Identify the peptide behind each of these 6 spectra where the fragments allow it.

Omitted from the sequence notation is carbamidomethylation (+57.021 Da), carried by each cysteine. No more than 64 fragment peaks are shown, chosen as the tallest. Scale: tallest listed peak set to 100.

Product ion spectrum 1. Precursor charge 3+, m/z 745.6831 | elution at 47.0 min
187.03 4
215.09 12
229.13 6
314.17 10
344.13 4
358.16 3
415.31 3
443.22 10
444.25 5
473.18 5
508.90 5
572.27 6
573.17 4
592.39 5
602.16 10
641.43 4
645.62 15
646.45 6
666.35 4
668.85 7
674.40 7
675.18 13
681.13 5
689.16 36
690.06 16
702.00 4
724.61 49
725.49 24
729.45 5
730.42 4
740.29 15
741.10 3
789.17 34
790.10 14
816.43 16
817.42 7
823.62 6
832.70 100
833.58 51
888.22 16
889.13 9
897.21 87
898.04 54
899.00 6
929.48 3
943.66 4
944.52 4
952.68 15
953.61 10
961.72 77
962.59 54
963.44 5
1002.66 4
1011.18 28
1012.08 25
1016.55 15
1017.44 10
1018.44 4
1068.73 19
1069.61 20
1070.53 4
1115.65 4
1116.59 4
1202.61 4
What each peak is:
ion	m/z
y17++	789.17
y18++	832.70
b5	572.27
b12	1202.61
b15++	724.61
b17++	816.43
b19++	888.22
y4-NH3	443.22
y7-NH3	674.40
y11-NH3	1016.55
b12++ or y13++	602.16
y11-NH3 13C	1017.44
Leading candidate: FSSSYSACAAIGTGSPSGSSVVR
Certainty: 0.85
Other possibilities: none of these (0.15)
Calculated mass: 2234.0274 Da
Share of listed intensity explained: 27%
Bonds covered: 6 of 22
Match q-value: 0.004

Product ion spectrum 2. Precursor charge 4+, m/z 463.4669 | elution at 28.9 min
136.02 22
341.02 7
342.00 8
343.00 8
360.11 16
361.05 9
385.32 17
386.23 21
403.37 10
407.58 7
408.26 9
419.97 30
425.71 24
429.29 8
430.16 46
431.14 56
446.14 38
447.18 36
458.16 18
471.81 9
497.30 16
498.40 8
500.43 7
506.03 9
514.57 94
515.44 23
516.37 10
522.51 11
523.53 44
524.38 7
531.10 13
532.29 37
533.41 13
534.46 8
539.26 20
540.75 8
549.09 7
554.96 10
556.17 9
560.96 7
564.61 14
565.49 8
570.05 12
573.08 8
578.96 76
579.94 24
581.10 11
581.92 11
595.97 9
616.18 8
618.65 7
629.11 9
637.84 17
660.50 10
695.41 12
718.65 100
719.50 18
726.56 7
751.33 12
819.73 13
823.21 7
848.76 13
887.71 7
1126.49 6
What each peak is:
ion	m/z
y3	403.37
y4	532.29
y5	695.41
y6	823.21
b6	751.33
b7++	458.16
b8++	514.57
b9++	578.96
b10++	660.50
y3-H2O	385.32
b9-H2O++	570.05
y3-NH3 or b9+++	386.23
imm Y	136.02
y4 13C	533.41
Leading candidate: LTHFDHYNQYEQQK
Certainty: 0.99
Calculated mass: 1849.8384 Da
Share of listed intensity explained: 31%
Bonds covered: 6 of 13
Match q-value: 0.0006

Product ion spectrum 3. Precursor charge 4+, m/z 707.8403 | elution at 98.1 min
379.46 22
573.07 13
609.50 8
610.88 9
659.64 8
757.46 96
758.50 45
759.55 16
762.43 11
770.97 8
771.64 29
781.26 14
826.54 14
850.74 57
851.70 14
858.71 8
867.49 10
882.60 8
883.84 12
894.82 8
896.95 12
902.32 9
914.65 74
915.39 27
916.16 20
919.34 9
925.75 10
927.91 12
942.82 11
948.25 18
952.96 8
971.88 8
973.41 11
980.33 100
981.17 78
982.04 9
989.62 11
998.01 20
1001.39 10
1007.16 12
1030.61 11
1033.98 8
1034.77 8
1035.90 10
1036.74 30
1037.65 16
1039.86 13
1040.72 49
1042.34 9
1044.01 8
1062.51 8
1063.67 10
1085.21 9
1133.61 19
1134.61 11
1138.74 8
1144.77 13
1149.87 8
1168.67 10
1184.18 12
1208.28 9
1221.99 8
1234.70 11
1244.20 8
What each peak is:
ion	m/z
b15++	850.74
b16++	914.65
b17++	980.33
b18++	1036.74
b19++	1085.21
y7 or b13++	757.46
y9 or y17++	1001.39
Leading candidate: KDSDDGPIM(ox)WVRPGEQMIPVADMPK
Certainty: 0.85
Other possibilities: none of these (0.15)
Calculated mass: 2827.3343 Da
Share of listed intensity explained: 32%
Bonds covered: 5 of 24
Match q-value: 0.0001

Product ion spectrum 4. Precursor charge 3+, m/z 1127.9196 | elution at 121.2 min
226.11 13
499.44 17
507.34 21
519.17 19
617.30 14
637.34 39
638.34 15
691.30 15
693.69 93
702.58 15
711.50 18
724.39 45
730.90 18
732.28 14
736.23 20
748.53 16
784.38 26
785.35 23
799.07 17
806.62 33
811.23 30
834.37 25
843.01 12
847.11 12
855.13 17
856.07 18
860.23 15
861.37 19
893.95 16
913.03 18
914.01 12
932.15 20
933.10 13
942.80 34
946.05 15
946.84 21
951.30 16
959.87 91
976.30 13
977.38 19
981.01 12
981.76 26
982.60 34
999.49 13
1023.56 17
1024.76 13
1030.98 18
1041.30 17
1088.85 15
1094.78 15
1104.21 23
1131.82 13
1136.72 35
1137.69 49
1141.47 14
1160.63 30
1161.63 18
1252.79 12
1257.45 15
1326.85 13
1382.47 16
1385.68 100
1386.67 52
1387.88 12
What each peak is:
ion	m/z
y11	1160.63
y13	1385.68
y13++	693.69
y16++	843.01
y18++	981.01
b6	637.34
b7	724.39
b10	1023.56
b11	1136.72
b18++	942.80
b19++	999.49
b6 13C	638.34
y11 13C	1161.63
y13 13C	1386.67
Leading candidate: LQGQPISADLLPSTYIEGLPQGPTTAEETVQK
Certainty: 0.90
Calculated mass: 3380.7351 Da
Share of listed intensity explained: 34%
Bonds covered: 9 of 31
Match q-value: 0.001

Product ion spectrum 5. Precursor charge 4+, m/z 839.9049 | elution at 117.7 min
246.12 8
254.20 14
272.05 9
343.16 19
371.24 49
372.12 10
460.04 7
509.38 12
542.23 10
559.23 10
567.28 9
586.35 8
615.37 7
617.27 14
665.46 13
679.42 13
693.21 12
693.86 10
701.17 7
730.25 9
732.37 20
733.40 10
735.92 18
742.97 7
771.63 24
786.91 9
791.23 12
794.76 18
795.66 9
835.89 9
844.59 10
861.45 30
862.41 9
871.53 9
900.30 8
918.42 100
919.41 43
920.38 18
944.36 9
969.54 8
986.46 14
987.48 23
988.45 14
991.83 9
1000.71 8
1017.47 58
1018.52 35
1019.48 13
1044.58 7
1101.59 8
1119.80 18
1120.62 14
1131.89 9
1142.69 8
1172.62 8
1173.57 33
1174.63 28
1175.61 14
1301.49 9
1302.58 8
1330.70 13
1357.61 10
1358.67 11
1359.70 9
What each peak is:
ion	m/z
y2	246.12
y6	617.27
y7	732.37
y8	861.45
y9	918.42
y9++	460.04
y10	1017.47
y10++	509.38
y12	1173.57
y14++	665.46
y19++	944.36
y20++	1000.71
b3	272.05
b4	371.24
b6	567.28
b14	1357.61
y9-H2O	900.30
b3-H2O	254.20
b4 13C	372.12
y7 13C	733.40
y8 13C	862.41
y9 13C	919.41
y10 13C	1018.52
y12 13C	1174.63
Leading candidate: VTAVPVSAADSTEELAEVEEGVGVVGEDNDAAAR
Certainty: 0.90
Calculated mass: 3355.5903 Da
Share of listed intensity explained: 54%
Bonds covered: 13 of 33
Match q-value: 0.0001

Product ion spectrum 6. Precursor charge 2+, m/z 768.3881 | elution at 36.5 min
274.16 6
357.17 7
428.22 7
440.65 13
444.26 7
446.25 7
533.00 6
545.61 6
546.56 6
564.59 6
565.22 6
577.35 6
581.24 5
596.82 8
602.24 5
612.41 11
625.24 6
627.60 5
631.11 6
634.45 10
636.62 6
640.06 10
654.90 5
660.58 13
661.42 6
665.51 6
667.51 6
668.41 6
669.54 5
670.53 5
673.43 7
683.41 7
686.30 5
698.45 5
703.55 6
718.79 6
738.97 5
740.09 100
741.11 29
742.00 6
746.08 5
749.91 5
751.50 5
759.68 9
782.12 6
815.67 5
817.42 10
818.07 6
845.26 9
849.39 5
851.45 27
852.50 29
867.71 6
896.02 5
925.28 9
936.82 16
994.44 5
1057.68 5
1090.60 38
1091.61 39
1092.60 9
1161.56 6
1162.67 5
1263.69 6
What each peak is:
ion	m/z
y7	849.39
b4	444.26
y10-H2O	1161.56
parent-H2O++	759.68
Leading candidate: RSLSRSMSQEAQR
Certainty: 0.75
Other possibilities: none of these (0.25)

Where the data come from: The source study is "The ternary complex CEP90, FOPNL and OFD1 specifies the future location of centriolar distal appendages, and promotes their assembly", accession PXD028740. The sample was taken from Homo sapiens. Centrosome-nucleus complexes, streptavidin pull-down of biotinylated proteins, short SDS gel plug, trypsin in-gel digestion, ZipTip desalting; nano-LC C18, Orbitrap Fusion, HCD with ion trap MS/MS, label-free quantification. Conditions of this sample: strain: HEK293 Flp-In T-REx; material: centrosome-nucleus complexes; extract: streptavidin pull-down (BioID). The protease used was trypsin. Instrument: Orbitrap Fusion (fragmentation by CID). Fragment tolerance: 0.5 m/z.